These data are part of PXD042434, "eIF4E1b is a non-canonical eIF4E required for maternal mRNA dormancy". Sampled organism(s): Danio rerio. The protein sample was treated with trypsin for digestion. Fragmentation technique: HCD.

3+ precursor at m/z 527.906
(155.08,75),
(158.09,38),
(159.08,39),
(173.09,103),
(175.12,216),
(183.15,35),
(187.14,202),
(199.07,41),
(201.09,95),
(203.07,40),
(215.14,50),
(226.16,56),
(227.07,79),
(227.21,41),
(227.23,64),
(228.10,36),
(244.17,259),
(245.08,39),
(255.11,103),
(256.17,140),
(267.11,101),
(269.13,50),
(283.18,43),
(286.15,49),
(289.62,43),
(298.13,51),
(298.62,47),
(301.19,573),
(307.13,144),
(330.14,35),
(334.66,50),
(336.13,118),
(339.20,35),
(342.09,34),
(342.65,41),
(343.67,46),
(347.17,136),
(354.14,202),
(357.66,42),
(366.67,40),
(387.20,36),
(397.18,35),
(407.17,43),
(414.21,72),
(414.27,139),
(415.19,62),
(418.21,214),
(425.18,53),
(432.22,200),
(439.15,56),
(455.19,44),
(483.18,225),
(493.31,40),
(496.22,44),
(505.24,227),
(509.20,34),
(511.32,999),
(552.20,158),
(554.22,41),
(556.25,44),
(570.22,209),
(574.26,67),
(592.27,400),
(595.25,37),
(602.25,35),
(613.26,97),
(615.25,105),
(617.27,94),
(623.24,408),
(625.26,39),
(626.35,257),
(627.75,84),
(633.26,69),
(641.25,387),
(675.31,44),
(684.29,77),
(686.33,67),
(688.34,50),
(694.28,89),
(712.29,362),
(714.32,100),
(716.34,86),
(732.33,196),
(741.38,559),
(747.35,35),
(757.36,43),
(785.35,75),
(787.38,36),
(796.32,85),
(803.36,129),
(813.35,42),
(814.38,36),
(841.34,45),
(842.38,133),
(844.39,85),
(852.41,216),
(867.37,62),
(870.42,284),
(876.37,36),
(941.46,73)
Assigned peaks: {"y2+": 244.17, "y3+": 301.19, "y4+": 414.27, "y5+": 511.32, "y5++": 256.17, "y6+": 626.35, "y7+": 741.38, "y8+": 870.42, "y9+": 941.46, "b3+": 354.14, "b4+": 483.18, "b5+": 570.22, "b6+": 641.25, "b7+": 712.29, "b8+": 841.34, "y2-H2O+": 226.16, "y3-H2O+": 283.18, "y8-H2O+": 852.41, "b2-H2O+": 199.07, "b3-H2O+": 336.13, "b5-H2O+": 552.20, "b6-H2O+": 623.24, "b7-H2O+": 694.28, "a4+": 455.19, "a6+": 613.26, "a7+": 684.29, "int(GP)": 155.08, "int(SA)": 159.08, "int(AE-CO)": 173.09, "int(AE)": 201.09, "int(ED-H2O)": 227.07, "int(ED)": 245.08, "int(EH)": 267.11, "int(HESA)": 425.18}
Best match: SEHESAAEDDPLGPK, probability 0.99
Theoretical neutral mass: 1580.6954 Da; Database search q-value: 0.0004; Protein match: Zgc:55673 protein (lsm14b, A8E580); Residues: 294-308; Measured neutral mass: 1580.696 Da; Cleavage: one end was not made by the enzyme; Residues whose order the peaks leave open: S1-H3, P14-K15